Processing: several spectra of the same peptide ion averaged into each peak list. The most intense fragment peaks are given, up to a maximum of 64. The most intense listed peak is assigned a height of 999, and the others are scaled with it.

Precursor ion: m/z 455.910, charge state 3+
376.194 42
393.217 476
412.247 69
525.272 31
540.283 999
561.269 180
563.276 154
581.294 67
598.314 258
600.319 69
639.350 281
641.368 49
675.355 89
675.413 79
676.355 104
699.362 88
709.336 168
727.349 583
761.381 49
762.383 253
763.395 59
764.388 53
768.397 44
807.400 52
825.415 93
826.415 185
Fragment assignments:
376.19	y3-NH3
393.22	y3
540.28	y4
598.31	b6
639.35	y5
699.36	a7
709.34	b7-H2O
727.35	b7
768.40	y6
807.40	y7-H2O
825.42	y7
826.42	b8
Best candidate: KDPVTGEVFAFR, probability 0.90
Calculated mass: 1364.7089 Da
Order not shown by the fragments: K1-T5, A10-R12

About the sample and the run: Sample: Zea mays. Fragmented using CID.